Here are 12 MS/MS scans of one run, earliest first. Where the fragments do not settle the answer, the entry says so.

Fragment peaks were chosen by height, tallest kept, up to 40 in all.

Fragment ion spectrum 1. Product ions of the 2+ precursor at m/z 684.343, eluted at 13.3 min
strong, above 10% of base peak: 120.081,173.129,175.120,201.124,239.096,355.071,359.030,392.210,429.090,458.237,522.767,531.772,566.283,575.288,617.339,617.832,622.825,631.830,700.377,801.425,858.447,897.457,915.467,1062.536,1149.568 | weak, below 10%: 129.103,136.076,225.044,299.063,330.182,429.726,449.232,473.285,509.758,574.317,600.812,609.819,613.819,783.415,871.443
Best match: LSFGGTM[+57.0215]GSNALR
Probability: 35%
Other contenders: something unlisted 65%
Peak identities: 175.120: y(1) | 473.285: y(4) | 617.339: y(6) | 201.124: b(2) | 1149.568: y(11)-H2O | 575.288: y(11)-H2O(2+) | 330.182: b(3)-H2O | 173.129: a(2) | 120.081: imm(F)

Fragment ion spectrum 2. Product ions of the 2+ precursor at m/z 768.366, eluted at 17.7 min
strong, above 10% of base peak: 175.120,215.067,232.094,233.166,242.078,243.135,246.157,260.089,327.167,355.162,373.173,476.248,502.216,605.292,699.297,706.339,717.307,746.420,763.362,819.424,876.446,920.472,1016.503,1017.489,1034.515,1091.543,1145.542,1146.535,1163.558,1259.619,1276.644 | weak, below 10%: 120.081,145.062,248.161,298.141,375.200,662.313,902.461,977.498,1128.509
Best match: [+57.0215]-DSLENTLTETEAR
Probability: 65%
Other contenders: D[+57.0215]SLENTLTETEAR 5%; something unlisted 30%
Peak identities for the leading candidate: 175.120: y(1) | 246.157: y(2) | 375.200: y(3) | 476.248: y(4) | 605.292: y(5) | 706.339: y(6) | 819.424: y(7) | 920.472: y(8) | 1034.515: y(9) | 1163.558: y(10) | 1276.644: y(11) | 260.089: b(2) | 373.173: b(3) | 502.216: b(4) | 717.307: b(6) | 902.461: y(8)-H2O | 1016.503: y(9)-H2O | 1017.489: y(9)-NH3 | 1145.542: y(10)-H2O | 1146.535: y(10)-NH3 | 1259.619: y(11)-NH3 | 242.078: b(2)-H2O | 355.162: b(3)-H2O | 699.297: b(6)-H2O | 145.062: a(1) | 232.094: a(2) | 243.135: internal-LE

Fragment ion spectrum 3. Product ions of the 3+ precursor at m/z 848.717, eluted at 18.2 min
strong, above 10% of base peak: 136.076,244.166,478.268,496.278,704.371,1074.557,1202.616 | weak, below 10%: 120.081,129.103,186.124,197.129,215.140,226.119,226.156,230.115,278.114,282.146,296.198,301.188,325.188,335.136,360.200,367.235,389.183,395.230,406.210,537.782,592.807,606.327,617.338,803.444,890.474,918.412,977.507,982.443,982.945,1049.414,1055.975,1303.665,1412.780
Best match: YNGVFQEC[+57.0215]C[+57.0215]QAE[+57.0215]DKGAC[+57.0215]LLPK
Probability: 10%
Other contenders: YNGVFQEC[+57.0215]C[+57.0215]QAED[+57.0215]KGAC[+57.0215]LLPK 10%; YNGVFQE[+57.0215]C[+57.0215]C[+57.0215]QAEDKGAC[+57.0215]LLPK 10%; YNGVFQEC[+57.0215]C[+57.0215]QAEDK[+57.0215]GAC[+57.0215]LLPK 10%; something unlisted 60%
Peak identities for the leading candidate: 244.166: y(2) | 918.412: y(15)(2+) | 982.443: y(16)(2+) | 1055.975: y(17)(2+) | 278.114: b(2) | 335.136: b(3) | 129.103: y(1)-H2O | 226.156: y(2)-H2O | 120.081: imm(F) | 136.076: imm(Y) | 982.945: y(16)(2+) isotope

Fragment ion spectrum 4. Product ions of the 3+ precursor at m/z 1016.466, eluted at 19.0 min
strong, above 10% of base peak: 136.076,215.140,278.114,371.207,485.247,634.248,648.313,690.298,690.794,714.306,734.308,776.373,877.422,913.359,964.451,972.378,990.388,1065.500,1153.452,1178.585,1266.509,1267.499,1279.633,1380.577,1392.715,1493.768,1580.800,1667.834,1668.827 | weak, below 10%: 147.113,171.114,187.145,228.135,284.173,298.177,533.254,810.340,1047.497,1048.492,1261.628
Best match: C[+57.0215]LSPN[+0.9840]VTSC[+57.0215]IC[+57.0215]TINFTLEQSFENPSK
Probability: 35%
Other contenders: C[+57.0215]LSPNVTSC[+57.0215]IC[+57.0215]TIN[+0.9840]FTLEQSFENPSK 20%; C[+57.0215]LSPNVTSC[+57.0215]IC[+57.0215]TINFTLEQSFENPSK selected as M+1 5%; something unlisted 40%
Peak identities for the leading candidate: 147.113: y(1) | 1065.500: y(9) | 533.254: y(9)(2+) | 1178.585: y(10) | 1279.633: y(11) | 1047.497: y(9)-H2O | 1261.628: y(11)-H2O | 1048.492: y(9)-H2O isotope

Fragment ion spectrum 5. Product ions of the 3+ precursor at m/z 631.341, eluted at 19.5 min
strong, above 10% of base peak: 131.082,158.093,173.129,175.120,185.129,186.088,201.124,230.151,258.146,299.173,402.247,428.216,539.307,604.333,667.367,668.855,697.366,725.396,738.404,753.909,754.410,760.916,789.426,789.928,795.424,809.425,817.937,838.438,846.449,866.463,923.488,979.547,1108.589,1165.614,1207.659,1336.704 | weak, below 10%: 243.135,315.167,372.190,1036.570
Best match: TVNALE[+57.0215]VELQAQHNLR
Probability: 20%
Other contenders: [+57.0215]-TVNALEVELQAQHNLR 15%; something unlisted 65%
Peak identities for the leading candidate: 175.120: y(1) | 402.247: y(3) | 539.307: y(4) | 667.367: y(5) | 738.404: y(6) | 866.463: y(7) | 979.547: y(8) | 1108.589: y(9) | 1207.659: y(10) | 604.333: y(10)(2+) | 697.366: y(11)(2+) | 753.909: y(12)(2+) | 789.426: y(13)(2+) | 846.449: y(14)(2+) | 201.124: b(2) | 315.167: b(3) | 158.093: y(1)-NH3 | 173.129: a(2) | 185.129: internal-AL | 186.088: internal-NA | 243.135: internal-EL | 299.173: internal-NAL | 754.410: y(12)(2+) isotope | 789.928: y(13)(2+) isotope

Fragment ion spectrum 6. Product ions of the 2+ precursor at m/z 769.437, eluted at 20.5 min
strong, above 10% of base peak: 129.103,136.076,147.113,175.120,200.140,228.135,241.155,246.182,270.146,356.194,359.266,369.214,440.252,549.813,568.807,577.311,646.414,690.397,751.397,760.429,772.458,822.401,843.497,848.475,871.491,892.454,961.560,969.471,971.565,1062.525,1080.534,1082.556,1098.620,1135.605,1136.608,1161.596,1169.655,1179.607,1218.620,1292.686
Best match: [+27.9949]-VLQAHISDTSVIVK
Probability: 45%
Other contenders: [+27.9949]-VIQAHISDTSVIVK 45%
Peak identities for the leading candidate: 147.113: y(1) | 246.182: y(2) | 359.266: y(3) | 646.414: y(6) | 848.475: y(8) | 961.560: y(9) | 1098.620: y(10) | 549.813: y(10)(2+) | 1169.655: y(11) | 241.155: b(2) | 369.214: b(3) | 440.252: b(4) | 577.311: b(5) | 690.397: b(6) | 892.454: b(8) | 1080.534: b(10) | 1179.607: b(11) | 1292.686: b(12) | 129.103: y(1)-H2O | 1062.525: b(10)-H2O | 1161.596: b(11)-H2O | 760.429: precursor-H2O(2+)

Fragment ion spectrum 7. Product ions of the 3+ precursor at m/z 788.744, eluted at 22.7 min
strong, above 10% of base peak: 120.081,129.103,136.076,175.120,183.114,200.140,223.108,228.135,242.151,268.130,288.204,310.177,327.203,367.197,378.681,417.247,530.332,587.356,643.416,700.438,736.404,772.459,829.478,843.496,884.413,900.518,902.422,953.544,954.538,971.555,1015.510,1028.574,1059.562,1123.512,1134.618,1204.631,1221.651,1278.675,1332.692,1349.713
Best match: QVVSSSE[+57.0215]QLQSYQAEIIELR
Probability: 70%
Other contenders: something unlisted 30%
Peak identities: 175.120: y(1) | 288.204: y(2) | 417.247: y(3) | 530.332: y(4) | 643.416: y(5) | 772.459: y(6) | 843.496: y(7) | 971.555: y(8) | 1134.618: y(9) | 1221.651: y(10) | 1349.713: y(11) | 228.135: b(2) | 327.203: b(3) | 902.422: b(8) | 1015.510: b(9) | 953.544: y(8)-H2O | 1204.631: y(10)-NH3 | 1332.692: y(11)-NH3 | 310.177: b(3)-NH3 | 884.413: b(8)-H2O | 200.140: a(2) | 242.151: internal-QL | 136.076: imm(Y)

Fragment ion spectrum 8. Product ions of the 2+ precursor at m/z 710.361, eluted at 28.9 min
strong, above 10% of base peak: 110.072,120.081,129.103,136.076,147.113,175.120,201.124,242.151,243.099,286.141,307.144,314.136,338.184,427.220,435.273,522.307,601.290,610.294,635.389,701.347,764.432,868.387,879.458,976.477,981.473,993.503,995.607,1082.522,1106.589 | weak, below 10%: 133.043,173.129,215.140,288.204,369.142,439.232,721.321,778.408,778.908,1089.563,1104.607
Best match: [+27.9949]-VDALNDEISFLR
Probability: 90%
Other contenders: none in contention
Modifications: formylation on the N-terminus
Backbone bonds with an ion: 10 of 11
Peak identities: 175.120: y(1) | 288.204: y(2) | 435.273: y(3) | 522.307: y(4) | 635.389: y(5) | 764.432: y(6) | 879.458: y(7) | 993.503: y(8) | 1106.589: y(9) | 243.099: b(2) | 314.136: b(3) | 427.220: b(4) | 976.477: y(8)-NH3 | 1089.563: y(9)-NH3 | 286.141: a(3) | 173.129: internal-IS-CO | 201.124: internal-IS | 120.081: imm(F)

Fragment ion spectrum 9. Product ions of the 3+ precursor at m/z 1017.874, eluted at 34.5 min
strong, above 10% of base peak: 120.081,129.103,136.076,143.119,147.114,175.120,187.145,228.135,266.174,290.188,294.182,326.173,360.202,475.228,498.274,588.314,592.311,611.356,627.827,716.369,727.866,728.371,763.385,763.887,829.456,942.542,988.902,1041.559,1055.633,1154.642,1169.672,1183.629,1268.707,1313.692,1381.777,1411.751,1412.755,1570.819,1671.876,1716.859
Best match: RTGPAATTLADGAAAEALVESSEVAVIGFFK selected as M+2
Probability: 90%
Other contenders: none in contention
Modifications: none
Backbone bonds with an ion: 9 of 30
Peak identities: 147.114: y(1) | 294.182: y(2) | 498.274: y(4) | 611.356: y(5) | 1411.751: y(13) | 592.311: b(13)(2+) | 627.827: b(14)(2+) | 727.866: b(16)(2+) | 763.385: b(17)(2+) | 129.103: y(1)-H2O | 120.081: imm(F) | 728.371: b(16)(2+) isotope | 763.887: b(17)(2+) isotope | 1412.755: y(13) isotope

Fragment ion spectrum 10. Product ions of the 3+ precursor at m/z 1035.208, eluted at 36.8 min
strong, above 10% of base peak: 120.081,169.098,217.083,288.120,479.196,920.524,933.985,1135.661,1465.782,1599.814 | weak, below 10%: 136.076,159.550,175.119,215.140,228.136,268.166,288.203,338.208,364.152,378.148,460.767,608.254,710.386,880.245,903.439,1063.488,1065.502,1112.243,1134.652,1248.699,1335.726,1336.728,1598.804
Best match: SEAVNGNLDYILSFLESNTLPLSFTSLR selected as M+3
Probability: 85%
Other contenders: something unlisted 15%
Modifications: none
Backbone bonds with an ion: 9 of 27
Peak identities: 175.119: y(1) | 288.203: y(2) | 710.386: y(6) | 920.524: y(8) | 460.767: y(8)(2+) | 1134.652: y(10) | 1248.699: y(11) | 1335.726: y(12) | 217.083: b(2) | 288.120: b(3) | 215.140: internal-TL | 228.136: internal-NL | 120.081: imm(F) | 136.076: imm(Y) | 1135.661: y(10) isotope | 1336.728: y(12) isotope

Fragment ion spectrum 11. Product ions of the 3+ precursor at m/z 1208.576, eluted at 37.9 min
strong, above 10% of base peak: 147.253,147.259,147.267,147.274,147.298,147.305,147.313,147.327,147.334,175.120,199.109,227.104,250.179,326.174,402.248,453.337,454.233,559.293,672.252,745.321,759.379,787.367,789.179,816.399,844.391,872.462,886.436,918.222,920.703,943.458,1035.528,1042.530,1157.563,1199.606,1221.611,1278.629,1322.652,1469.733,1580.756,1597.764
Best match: TPE[+57.0215]VTC[+57.0215]VVVDVSQDDPEVQFTWYINNEQVR
Probability: 70%
Other contenders: something unlisted 30%
Peak identities: 175.120: y(1) | 402.248: y(3) | 759.379: y(6) | 872.462: y(7) | 1035.528: y(8) | 1221.611: y(9) | 1322.652: y(10) | 1469.733: y(11) | 199.109: b(2) | 745.321: b(6) | 844.391: b(7) | 943.458: b(8) | 1042.530: b(9) | 1157.563: b(10) | 1580.756: y(12)-NH3 | 816.399: a(7) | 227.104: internal-PE | 326.174: internal-PEV | 454.233: internal-PEVQ

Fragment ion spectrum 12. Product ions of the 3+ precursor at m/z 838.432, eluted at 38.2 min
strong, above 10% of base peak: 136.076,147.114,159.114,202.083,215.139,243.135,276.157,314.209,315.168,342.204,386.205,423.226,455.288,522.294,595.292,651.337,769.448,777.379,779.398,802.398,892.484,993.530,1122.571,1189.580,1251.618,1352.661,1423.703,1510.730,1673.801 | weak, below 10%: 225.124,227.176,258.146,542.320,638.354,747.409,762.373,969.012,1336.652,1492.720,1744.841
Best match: [+27.9949]-TLVLSNLAYSATEETLQEVFEK
Probability: 90%
Other contenders: none in contention
Modifications: formylation on the N-terminus
Backbone bonds with an ion: 19 of 21
Peak identities: 147.114: y(1) | 276.157: y(2) | 423.226: y(3) | 522.294: y(4) | 651.337: y(5) | 779.398: y(6) | 892.484: y(7) | 993.530: y(8) | 1122.571: y(9) | 1251.618: y(10) | 1352.661: y(11) | 1423.703: y(12) | 1510.730: y(13) | 1673.801: y(14) | 1744.841: y(15) | 243.135: b(2) | 342.204: b(3) | 455.288: b(4) | 542.320: b(5) | 769.448: b(7) | 258.146: y(2)-H2O | 762.373: y(6)-NH3 | 1492.720: y(13)-H2O | 225.124: b(2)-H2O | 638.354: b(6)-H2O | 215.139: a(2) | 314.209: a(3) | 202.083: internal-SN | 315.168: internal-LSN | 386.205: internal-SNLA | 136.076: imm(Y)

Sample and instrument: Sample: Sus scrofa domesticus. Recorded for this sample: strain: IPEC-J2; material: cells; genotype: overexpression of Flag-BIRC6-236aa; treatment: TGEV infection; dose: 1 MOI; time: 12 h after infection; extract: IgG control immunoprecipitate. Enzyme: trypsin. Instrument and fragmentation method: Orbitrap Fusion Lumos, HCD.